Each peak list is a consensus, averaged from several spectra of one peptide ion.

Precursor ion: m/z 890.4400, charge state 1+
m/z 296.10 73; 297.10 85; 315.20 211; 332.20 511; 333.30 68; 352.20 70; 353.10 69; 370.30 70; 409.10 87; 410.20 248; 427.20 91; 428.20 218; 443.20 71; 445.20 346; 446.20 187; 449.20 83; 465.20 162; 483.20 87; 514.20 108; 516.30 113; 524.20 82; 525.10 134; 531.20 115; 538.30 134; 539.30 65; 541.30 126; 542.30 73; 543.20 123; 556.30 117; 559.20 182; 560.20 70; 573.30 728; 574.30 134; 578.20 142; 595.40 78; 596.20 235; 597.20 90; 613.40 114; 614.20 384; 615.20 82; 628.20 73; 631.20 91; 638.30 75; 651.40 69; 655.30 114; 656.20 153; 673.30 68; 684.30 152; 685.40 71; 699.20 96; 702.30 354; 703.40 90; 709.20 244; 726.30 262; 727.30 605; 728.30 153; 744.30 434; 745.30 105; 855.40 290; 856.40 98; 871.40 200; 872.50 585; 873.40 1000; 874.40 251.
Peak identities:
- y3, 332.20
- y4, 445.20
- y5, 516.30
- y6, 573.30
- y7, 702.30
- b6, 559.20
- b7, 673.30
- b8, 744.30
- y7-H2O, 684.30
- b6-H2O, 541.30
- b7-H2O, 655.30
- b8-H2O, 726.30
- b8-NH3, 727.30
- a6, 531.20
- b5-H2O or y4-NH3, 428.20
- precursor-H2O, 872.50
- precursor-NH3, 873.40
- b6 M+1, 560.20
- y6 M+1, 574.30
- y7-H2O M+1, 685.40
- y7 M+1, 703.40
- b8-NH3 M+1, 728.30
- b8 M+1, 745.30
Possible peptides:
  GMEGAINAK (99%)
Monoisotopic mass: 889.4328 Da
Cleavages seen: 7 of 8
Source protein: Isocitrate dehydrogenase [NADP] (icd, P08200)
Protein positions: 379-387
Protein's organism: Escherichia coli

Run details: Biological source: Escherichia coli. The method of fragmentation was CID. Expect fragment mass errors of up to 0.5 m/z.